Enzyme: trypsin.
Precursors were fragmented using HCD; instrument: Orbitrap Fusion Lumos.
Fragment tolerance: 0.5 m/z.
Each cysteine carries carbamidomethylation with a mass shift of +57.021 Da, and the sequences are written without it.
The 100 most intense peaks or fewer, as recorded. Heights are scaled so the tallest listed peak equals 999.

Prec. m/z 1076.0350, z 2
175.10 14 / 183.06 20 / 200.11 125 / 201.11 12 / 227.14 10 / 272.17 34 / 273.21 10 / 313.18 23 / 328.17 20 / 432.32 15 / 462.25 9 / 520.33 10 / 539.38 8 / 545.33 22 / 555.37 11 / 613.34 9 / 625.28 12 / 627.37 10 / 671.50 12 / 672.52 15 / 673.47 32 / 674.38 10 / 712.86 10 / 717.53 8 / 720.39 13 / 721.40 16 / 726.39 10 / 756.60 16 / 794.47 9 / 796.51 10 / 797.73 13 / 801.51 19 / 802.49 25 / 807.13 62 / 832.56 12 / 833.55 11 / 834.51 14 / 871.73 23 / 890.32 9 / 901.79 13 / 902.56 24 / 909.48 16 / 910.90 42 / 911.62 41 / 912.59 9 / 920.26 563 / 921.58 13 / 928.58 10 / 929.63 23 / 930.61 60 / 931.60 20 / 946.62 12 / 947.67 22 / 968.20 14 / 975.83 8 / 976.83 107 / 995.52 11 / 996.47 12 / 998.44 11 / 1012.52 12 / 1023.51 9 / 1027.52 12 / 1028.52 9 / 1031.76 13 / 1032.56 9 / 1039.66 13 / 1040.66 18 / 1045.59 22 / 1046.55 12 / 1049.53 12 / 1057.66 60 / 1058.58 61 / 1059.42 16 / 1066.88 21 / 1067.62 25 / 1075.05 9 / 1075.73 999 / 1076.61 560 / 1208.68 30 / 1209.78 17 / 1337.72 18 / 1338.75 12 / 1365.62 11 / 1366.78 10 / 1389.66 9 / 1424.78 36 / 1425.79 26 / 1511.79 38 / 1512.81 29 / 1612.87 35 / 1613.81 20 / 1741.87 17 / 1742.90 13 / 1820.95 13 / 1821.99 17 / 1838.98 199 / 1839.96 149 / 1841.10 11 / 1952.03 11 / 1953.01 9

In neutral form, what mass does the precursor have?
It is 2150.055 Da, since (m/z − 1.00728) × 2 gives that value.

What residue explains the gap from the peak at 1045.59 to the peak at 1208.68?
The separation is 163.09, consistent with tyrosine (Y) at residue mass 163.06.

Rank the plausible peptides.
AQIPETSSEYDKEKLQER
Match confidence: 99%

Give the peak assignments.
mz,ion
175.10,y1
183.06,b2-NH3
200.11,b2
313.18,b3
432.32,y3
539.38,b5
545.33,y4
673.47,y5
674.38,y5 13C
756.60,y12 2+
802.49,y6
807.13,y13 2+
920.26,y15 2+
930.61,y7
931.60,y7 13C
976.83,y16 2+
1040.66,y17 2+
1045.59,y8
1046.55,y8 13C
1208.68,y9
1209.78,y9 13C
1337.72,y10
1338.75,y10 13C
1424.78,y11
1425.79,y11 13C
1511.79,y12
1512.81,y12 13C
1612.87,y13
1613.81,y13 13C
1741.87,y14
1742.90,y14 13C
1820.95,y15-H2O
1821.99,y15-NH3
1838.98,y15
1839.96,y15 13C